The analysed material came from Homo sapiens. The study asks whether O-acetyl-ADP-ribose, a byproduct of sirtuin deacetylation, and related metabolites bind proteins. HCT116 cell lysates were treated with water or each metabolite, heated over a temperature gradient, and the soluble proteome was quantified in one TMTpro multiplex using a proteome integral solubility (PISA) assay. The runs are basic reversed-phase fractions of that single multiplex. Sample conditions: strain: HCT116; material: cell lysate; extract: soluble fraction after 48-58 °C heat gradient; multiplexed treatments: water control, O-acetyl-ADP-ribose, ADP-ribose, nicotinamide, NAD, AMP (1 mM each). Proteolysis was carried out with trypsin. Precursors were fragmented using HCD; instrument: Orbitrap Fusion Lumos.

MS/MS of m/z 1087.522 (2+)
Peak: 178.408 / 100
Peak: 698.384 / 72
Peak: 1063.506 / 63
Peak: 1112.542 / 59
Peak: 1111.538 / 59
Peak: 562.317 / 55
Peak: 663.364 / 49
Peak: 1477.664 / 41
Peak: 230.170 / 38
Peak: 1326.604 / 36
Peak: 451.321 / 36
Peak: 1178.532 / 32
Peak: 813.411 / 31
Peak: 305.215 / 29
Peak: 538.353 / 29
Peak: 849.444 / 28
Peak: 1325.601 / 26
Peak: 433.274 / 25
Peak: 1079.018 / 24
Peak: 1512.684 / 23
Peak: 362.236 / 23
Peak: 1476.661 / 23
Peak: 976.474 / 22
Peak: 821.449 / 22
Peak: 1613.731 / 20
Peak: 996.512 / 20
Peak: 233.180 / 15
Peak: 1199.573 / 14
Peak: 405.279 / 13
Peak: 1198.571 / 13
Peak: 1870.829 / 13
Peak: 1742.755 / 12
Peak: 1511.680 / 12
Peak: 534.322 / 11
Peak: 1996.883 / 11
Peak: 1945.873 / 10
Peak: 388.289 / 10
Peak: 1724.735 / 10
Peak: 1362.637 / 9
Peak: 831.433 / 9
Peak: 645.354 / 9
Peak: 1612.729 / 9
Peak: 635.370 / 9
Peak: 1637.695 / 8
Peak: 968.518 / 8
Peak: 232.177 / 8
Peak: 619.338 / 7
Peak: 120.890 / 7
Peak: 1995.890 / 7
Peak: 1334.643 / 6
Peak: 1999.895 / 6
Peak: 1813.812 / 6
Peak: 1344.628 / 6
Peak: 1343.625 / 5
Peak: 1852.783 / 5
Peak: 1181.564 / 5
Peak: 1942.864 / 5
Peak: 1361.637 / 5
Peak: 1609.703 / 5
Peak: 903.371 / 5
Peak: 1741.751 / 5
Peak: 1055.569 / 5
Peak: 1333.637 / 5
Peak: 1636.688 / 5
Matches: {"(tmtpro)-GAETWFDSYDC(cam)SK(tmtpro)": "very strong"}
Mods: a TMTpro tag on the N-terminus, carbamidomethylation on C11 and a TMTpro tag on K13
Formula: C84[13C]14H142N18[15N]4O31S
Monoisotopic mass: 2173.0283 Da
Bond coverage: 12 of 12
Protein's organism: Homo sapiens
Neutral mass: 2173.029 Da
Residues the ladder does not order: none
Explained peaks:
305.215 → cleaved tag
362.236 → b1
405.279 → a2
433.274 → b2
451.321 → y1
534.322 → a3
538.353 → y2
562.317 → b3
635.370 → a4
645.354 → b4-H2O
663.364 → b4
698.384 → y3
813.411 → y4
821.449 → a5
831.433 → b5-H2O
849.444 → b5
968.518 → a6
976.474 → y5
996.512 → b6
1063.506 → y6
1079.018 → prec-NH3(2+)
1111.538 → b7
1112.542 → b7 M+1
1178.532 → y7
1198.571 → b8
1199.573 → b8 M+1
1325.601 → y8
1326.604 → y8 M+1
1333.637 → a9
1334.643 → a9 M+1
1343.625 → b9-H2O
1344.628 → b9-H2O M+1
1361.637 → b9
1476.661 → b10
1511.680 → y9
1612.729 → y10
1636.688 → b11
1637.695 → b11 M+1
1724.735 → y11-NH3